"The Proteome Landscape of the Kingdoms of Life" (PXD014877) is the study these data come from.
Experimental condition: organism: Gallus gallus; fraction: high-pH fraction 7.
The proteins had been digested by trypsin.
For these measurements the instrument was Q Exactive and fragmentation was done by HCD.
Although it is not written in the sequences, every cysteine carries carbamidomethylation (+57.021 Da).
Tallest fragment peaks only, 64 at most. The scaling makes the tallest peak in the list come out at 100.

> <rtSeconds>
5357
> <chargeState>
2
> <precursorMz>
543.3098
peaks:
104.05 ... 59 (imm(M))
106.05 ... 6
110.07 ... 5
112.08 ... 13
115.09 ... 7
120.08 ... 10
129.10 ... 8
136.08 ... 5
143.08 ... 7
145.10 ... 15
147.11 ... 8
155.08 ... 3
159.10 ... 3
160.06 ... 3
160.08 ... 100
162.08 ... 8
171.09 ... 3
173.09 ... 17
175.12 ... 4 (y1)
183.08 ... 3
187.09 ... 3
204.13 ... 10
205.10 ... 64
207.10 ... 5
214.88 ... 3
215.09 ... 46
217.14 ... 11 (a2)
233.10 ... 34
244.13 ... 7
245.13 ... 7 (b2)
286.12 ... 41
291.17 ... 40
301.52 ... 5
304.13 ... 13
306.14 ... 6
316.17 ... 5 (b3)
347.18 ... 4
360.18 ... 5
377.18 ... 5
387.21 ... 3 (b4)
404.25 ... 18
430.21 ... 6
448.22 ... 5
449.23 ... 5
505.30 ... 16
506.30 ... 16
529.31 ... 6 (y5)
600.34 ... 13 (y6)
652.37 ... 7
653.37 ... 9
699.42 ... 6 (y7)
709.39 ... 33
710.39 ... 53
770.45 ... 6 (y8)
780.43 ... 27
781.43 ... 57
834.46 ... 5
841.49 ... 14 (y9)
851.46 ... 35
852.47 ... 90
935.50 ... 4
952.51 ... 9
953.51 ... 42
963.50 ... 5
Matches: {"MLAAVAASPVR": "fair"}
Precursor neutral mass: 1084.605 Da